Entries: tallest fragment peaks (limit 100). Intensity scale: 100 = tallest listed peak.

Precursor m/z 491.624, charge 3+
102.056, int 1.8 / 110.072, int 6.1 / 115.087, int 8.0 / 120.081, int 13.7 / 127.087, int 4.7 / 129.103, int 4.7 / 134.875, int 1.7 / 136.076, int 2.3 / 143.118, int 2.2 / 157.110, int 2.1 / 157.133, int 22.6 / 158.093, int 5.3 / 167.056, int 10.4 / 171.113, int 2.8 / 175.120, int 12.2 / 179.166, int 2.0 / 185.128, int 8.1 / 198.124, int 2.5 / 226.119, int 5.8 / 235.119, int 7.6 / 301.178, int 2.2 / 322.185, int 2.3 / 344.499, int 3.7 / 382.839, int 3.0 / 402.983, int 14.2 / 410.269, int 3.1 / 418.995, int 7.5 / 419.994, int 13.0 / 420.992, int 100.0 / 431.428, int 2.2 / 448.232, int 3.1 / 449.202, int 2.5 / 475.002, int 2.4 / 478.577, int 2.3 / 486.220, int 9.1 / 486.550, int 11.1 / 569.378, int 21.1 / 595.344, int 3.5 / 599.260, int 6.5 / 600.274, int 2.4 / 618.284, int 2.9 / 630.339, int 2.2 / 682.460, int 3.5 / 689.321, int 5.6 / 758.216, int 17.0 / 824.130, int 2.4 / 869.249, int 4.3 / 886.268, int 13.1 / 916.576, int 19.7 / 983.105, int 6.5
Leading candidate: AIVASDPHLPLLAR [confident]
Formula: C67H113N19O18
Theoretical neutral mass: 1471.8511 Da
Explained intensity: 26%
Bonds covered: 7 of 13
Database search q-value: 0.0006
Stretches of unproven order: A1-I2, A4-D6, P10-A13
Peak assignments: 175.120 -> y1, 569.378 -> y5, 682.460 -> y6, 410.269 -> y7 2+, 916.576 -> y8, 595.344 -> y11 2+, 185.128 -> b2, 157.110 -> y1-H2O, 158.093 -> y1-NH3, 157.133 -> a2, 110.072 -> imm. H

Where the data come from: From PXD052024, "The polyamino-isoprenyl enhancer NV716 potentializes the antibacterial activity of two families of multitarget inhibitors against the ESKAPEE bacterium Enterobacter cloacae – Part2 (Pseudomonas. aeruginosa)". Source organism: Pseudomonas aeruginosa BWHPSA046. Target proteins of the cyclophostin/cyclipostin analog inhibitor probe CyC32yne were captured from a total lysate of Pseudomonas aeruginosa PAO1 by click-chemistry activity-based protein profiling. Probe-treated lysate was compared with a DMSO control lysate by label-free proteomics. Sample details: strain: PAO1; material: total cell lysate; extract: streptavidin enrichment of desthiobiotin-clicked proteins. The protease here was trypsin. Instrument = Q Exactive Plus. Fragment peaks have been charge-reduced to 1+ wherever their charge could be determined.